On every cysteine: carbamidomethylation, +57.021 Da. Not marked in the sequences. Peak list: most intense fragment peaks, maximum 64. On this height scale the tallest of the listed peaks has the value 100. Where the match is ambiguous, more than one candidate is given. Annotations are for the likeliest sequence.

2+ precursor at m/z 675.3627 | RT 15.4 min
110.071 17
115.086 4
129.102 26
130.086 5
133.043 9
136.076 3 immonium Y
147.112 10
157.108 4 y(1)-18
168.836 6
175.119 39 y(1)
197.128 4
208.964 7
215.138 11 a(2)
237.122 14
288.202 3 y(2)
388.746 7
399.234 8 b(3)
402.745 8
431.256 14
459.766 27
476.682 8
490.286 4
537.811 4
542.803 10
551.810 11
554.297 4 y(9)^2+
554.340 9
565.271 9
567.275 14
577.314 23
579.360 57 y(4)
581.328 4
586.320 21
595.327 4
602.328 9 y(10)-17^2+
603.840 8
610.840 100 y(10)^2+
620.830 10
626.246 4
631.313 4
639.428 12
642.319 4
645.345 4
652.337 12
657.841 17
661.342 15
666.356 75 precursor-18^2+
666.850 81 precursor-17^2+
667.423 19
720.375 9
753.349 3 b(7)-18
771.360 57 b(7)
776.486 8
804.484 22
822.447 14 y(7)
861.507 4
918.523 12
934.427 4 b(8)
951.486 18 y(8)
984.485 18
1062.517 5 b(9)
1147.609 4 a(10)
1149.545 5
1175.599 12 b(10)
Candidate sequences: {"EIREGADYKLR": 0.99}
Molecular formula: C58H96N18O19 | Theoretical neutral mass: 1348.7099 Da | Cleavages seen: 8 of 10 | Order not shown by the fragments: G5-D7

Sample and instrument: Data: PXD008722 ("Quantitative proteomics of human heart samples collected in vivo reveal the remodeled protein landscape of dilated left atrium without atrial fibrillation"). This sample is of Homo sapiens origin. The sample: material: right atrium biopsy; clinical group: mitral valve regurgitation; fraction: 8. Digestion protease: trypsin. The peptide ions were fragmented by HCD; the mass spectrometer was Q Exactive.